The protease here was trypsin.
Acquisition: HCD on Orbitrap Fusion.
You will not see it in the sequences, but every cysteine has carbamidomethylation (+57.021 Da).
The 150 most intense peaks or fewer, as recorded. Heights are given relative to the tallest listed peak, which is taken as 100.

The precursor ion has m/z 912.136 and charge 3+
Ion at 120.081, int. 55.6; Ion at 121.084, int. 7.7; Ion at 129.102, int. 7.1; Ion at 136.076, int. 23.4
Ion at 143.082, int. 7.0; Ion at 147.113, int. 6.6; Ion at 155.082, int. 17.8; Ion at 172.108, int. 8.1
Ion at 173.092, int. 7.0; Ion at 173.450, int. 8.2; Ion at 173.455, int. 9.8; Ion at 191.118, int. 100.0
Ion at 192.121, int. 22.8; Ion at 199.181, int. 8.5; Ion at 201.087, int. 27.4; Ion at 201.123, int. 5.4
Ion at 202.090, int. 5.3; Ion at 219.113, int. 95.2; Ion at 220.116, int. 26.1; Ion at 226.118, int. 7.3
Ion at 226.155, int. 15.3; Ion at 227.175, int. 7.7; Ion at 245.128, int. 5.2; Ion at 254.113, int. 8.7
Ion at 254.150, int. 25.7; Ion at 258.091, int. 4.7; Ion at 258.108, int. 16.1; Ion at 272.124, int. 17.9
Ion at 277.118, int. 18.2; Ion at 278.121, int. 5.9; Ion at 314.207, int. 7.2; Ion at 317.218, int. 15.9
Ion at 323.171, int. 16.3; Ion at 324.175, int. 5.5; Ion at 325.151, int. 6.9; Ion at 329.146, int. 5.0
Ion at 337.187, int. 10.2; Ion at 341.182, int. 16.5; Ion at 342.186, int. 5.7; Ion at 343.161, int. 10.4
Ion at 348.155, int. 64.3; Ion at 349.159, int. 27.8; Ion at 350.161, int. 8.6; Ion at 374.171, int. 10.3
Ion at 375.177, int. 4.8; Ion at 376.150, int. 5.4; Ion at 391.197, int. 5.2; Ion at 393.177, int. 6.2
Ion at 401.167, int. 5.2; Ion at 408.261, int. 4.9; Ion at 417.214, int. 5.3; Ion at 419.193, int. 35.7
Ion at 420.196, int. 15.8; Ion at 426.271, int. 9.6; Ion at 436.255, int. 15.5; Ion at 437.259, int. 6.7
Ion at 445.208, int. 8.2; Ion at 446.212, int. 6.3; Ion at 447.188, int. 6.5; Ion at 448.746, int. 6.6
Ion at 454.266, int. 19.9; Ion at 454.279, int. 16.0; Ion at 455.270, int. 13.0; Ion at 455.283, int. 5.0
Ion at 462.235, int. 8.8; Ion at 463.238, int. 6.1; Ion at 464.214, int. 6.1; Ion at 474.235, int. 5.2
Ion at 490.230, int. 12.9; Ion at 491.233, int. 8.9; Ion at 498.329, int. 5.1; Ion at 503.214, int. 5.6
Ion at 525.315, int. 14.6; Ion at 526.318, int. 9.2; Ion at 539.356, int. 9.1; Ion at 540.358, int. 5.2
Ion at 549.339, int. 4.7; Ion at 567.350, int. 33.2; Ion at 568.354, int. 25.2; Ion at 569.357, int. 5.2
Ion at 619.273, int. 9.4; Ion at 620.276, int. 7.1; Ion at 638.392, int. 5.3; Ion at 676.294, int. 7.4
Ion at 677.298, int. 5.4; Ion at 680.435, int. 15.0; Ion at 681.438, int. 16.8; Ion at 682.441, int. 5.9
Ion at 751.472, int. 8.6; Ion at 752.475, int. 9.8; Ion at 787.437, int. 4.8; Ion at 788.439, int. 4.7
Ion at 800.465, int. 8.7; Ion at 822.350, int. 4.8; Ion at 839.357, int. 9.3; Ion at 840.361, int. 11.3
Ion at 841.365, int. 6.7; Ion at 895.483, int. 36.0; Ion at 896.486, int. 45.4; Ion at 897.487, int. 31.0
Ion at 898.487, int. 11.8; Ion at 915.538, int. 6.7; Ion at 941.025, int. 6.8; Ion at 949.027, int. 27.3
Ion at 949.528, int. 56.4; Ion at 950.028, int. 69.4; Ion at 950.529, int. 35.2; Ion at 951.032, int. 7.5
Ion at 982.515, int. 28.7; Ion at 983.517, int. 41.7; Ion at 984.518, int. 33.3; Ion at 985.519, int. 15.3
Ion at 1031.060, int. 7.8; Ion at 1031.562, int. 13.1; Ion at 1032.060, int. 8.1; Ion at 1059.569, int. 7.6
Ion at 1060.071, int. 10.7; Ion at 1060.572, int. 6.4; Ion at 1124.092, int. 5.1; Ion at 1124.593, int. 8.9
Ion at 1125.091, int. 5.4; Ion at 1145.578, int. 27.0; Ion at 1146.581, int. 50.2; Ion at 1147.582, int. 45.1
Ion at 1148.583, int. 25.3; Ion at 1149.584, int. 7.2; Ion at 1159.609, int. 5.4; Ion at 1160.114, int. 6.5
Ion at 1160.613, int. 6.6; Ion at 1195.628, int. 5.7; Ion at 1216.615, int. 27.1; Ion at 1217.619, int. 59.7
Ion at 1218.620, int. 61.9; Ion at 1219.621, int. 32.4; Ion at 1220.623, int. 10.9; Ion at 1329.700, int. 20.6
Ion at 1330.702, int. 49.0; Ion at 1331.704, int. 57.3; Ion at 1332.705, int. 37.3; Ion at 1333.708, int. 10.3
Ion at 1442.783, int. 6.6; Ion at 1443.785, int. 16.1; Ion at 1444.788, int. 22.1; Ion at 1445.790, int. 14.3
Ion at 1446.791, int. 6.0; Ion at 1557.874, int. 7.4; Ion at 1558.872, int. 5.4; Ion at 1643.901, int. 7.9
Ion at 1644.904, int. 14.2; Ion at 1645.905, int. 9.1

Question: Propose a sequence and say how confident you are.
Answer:
1) AFEAAEGYPGVSLIIAYSPCIAHGIK - 99%

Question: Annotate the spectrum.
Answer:
* 191.118 = a2
* 219.113 = b2
* 348.155 = b3
* 120.081 = F immonium
* 895.483 = y8
* 419.193 = b4
* 567.350 = PGVSLI internal
* 982.515 = y9
* 349.159 = b3 isotope
* 1216.615 = y11
* 1145.578 = y10
* 220.116 = b2 isotope
* 254.150 = PGV internal
* 568.354 = PGVSLI internal isotope
* 136.076 = Y immonium
* 192.121 = a2 isotope
* 1329.700 = y12
* 454.266 = PGVSL internal
* 272.124 = EAA internal
* 341.182 = PGVS internal
* 258.108 = AEG internal
* 454.279 = y4
* 317.218 = y3
* 420.196 = b4 isotope
* 525.315 = y5
* 455.270 = PGVSL internal isotope
* 490.230 = b5
* 619.273 = b6
* 839.357 = b8
* 526.318 = y5 isotope
* 491.233 = b5 isotope
* 462.235 = a5
* 254.113 = EAA-H2O internal
* 350.161 = b3 2nd isotope
* 121.084 = F immonium isotope
* 676.294 = b7
* 314.207 = SLI internal
* 620.276 = b6 isotope
* 129.102 = y1-H2O
* 147.113 = y1
* 1442.783 = y13
* 447.188 = EGYP internal
* 342.186 = PGVS internal isotope
* 677.298 = b7 isotope
* 417.214 = YPGV internal
* 391.197 = a4
* 569.357 = PGVSLI internal 2nd isotope
* 401.167 = EAAE internal
* 329.146 = AAEG internal
* 455.283 = y4 isotope

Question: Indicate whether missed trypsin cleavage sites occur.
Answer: None were missed.

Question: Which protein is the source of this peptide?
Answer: Pyruvate-ferredoxin/flavodoxin oxidoreductase (por, A0AA86AQI5, Sulfurospirillum multivorans), residues 1060 to 1085.